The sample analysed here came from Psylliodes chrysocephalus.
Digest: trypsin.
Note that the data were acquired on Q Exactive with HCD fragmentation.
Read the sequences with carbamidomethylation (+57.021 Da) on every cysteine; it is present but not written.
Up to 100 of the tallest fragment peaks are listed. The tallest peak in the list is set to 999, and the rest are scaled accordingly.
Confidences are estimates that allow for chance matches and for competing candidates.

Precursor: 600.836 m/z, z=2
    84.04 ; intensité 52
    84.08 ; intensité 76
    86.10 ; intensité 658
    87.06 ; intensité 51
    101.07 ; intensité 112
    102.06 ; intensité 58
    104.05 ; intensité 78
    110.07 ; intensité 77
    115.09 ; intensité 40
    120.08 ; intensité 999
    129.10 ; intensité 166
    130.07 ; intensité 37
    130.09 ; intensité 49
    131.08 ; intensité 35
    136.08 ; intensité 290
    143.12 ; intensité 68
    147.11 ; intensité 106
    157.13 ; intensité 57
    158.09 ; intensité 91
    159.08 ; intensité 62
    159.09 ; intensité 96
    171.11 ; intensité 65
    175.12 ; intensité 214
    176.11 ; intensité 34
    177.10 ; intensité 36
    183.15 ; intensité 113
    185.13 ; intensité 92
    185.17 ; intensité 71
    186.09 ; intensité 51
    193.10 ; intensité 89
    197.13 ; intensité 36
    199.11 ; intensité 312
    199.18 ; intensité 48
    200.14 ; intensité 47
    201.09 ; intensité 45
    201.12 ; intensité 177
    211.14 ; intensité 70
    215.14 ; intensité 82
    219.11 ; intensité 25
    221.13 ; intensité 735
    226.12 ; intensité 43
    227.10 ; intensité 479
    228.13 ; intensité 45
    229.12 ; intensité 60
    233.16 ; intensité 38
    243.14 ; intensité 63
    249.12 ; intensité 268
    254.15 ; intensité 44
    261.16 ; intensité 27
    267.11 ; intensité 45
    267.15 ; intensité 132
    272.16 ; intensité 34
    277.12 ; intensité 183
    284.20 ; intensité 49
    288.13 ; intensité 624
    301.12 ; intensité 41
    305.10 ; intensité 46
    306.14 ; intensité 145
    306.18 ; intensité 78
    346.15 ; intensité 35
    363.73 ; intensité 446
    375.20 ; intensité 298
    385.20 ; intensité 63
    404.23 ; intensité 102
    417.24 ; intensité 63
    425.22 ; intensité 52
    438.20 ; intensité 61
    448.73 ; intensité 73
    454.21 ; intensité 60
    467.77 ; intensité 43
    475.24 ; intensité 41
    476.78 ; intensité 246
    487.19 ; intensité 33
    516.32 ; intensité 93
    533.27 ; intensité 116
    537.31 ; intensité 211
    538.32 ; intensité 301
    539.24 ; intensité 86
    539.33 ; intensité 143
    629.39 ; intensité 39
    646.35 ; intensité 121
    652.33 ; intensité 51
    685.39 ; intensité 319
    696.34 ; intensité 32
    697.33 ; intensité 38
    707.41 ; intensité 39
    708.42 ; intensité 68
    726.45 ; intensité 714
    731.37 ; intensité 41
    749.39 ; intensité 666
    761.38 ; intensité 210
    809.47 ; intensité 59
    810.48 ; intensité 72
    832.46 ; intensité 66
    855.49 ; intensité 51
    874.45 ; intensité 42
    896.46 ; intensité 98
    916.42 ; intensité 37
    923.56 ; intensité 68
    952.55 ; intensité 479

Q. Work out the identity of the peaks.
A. y1 (175.12); y3 (417.24); y5 (629.39); y6 (726.45); y6^2 (363.73); y7 (855.49); y8 (952.55); y8^2 (476.78); b2 (249.12); y1-NH3 (158.09); y8-H2O^2 (467.77); a2 (221.13); imm(E-H2O) (84.04); imm(L/I) (86.10); imm(E) (102.06); imm(F) (120.08)

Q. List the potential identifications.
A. TFPEPIVIER [99%]
Likely interfering peptide: GTFFPLTGM(+15.99)SK/2 at m/z 601.30, with y1 (147.11); b2 (159.08); b3 (306.14); y4 (438.20); y7 (749.39); y8 (896.46)